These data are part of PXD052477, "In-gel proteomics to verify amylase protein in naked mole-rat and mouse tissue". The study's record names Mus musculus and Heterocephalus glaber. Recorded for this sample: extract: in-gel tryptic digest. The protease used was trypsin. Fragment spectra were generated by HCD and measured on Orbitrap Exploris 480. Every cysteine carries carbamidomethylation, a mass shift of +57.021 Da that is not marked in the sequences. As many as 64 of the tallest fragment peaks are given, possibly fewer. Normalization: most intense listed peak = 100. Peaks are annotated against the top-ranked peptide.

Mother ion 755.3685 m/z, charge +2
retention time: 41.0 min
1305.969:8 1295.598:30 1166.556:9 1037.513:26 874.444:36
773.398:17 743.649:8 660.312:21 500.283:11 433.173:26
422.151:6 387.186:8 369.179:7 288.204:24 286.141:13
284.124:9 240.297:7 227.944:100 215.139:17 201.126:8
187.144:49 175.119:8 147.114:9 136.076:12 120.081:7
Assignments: 175.12 y1 +R | 288.20 y2 +L | 500.28 y4 +PD | 660.31 y5 +C | 773.40 y6 +I | 874.44 y7 +T | 1037.51 y8 +Y | 1166.56 y9 +E | 1295.60 y10 +E | 215.14 b2 +TI | 187.14 a2 | 136.08 immonium Y
Putative peptide: TIEEYTICPDLR, 99%
Calculated mass: 1508.7181 Da
Precursor mass error: +2.9 ppm
Matched intensity: 55%
Precursor neutral mass: 1508.722 Da
Order not fixed by the main ion series: T1-I2, P9-D10